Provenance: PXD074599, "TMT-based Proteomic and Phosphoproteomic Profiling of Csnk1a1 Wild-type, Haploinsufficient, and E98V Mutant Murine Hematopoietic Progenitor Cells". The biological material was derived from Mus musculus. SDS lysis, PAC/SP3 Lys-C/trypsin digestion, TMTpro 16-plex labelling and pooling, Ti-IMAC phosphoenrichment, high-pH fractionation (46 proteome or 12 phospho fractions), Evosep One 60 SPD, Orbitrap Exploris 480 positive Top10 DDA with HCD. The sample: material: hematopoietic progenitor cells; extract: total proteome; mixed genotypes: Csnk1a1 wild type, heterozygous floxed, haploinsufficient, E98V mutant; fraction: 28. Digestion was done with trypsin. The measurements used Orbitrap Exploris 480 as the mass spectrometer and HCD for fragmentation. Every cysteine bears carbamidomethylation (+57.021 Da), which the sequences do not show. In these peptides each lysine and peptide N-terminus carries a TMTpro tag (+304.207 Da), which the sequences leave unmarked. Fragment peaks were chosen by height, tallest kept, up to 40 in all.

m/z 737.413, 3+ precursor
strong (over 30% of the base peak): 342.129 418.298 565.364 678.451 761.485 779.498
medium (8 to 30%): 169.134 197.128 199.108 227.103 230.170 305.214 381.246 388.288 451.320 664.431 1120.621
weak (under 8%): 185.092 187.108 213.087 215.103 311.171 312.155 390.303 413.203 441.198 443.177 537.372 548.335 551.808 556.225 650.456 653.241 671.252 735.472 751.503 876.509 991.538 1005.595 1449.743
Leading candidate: LFLTPEDVDDPVNK, 99%
Elemental formula: C88[13C]14H162N18[15N]4O31 | Share of listed intensity explained: 94% | Protein match: Pseudouridylate synthase PUS7L (Pus7l, Q8CE46) | Observed mass: 2209.217 Da | Stretches of unproven order: P5-E6, V12-N13
Peaks accounted for:
m/z 169.134: int PV-CO
m/z 185.092: int DP-CO
m/z 187.108: int DV-CO
m/z 197.128: int PV
m/z 199.108: int TP
m/z 213.087: int DP
m/z 215.103: int DV
m/z 227.103: int PE
m/z 305.214: cleaved tag
m/z 311.171: int PVN
m/z 312.155: int DPV
m/z 342.129: int PED
m/z 381.246: y4(2+)
m/z 390.303: a1
m/z 418.298: b1
m/z 441.198: int PEDV
m/z 443.177: int TPED
m/z 451.320: y1
m/z 537.372: a2
m/z 548.335: y2-NH3
m/z 556.225: int PEDVD
m/z 565.364: b2
m/z 650.456: a3
m/z 664.431: y3
m/z 671.252: int PEDVDD
m/z 678.451: b3
m/z 751.503: a4
m/z 761.485: y4
m/z 779.498: b4
m/z 876.509: y5
m/z 991.538: y6
m/z 1005.595: b6
m/z 1120.621: b7
m/z 1449.743: b10